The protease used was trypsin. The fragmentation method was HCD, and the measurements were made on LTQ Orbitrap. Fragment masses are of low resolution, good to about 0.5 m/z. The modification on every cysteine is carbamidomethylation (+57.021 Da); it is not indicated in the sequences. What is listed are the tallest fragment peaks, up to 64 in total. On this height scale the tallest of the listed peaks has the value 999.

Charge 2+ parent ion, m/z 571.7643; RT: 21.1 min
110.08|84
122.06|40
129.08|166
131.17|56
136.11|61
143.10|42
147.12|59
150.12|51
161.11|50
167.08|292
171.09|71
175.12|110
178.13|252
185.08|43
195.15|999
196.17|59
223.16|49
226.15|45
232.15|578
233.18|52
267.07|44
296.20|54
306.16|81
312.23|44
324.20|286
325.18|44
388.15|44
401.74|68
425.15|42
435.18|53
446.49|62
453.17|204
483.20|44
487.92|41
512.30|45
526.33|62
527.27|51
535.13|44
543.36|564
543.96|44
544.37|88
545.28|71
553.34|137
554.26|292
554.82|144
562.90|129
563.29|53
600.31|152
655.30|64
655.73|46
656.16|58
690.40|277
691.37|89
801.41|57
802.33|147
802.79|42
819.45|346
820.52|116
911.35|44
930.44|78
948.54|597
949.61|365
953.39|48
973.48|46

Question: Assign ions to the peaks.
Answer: y1 (175.12); y2 (232.15); y5 (543.36); y6 (690.40); y7 (819.45); y8 (948.54); b2 (195.15); b3 (324.20); b4 (453.17); b5 (600.31); b8 (911.35); y5-NH3 (526.33); y7-H2O (801.41); y7-NH3 (802.33); y8-H2O (930.44); b2-NH3 (178.13); b3-H2O (306.16); b4-H2O (435.18); a2 (167.08); a3 (296.20); a4 (425.15); p-H2O^2+ (562.90); imm. H (110.08); y6 M+1 (691.37); y7 M+1 (820.52); y8 M+1 (949.61)

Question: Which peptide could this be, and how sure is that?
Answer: GHEEFPVDGR
Certainty: 0.99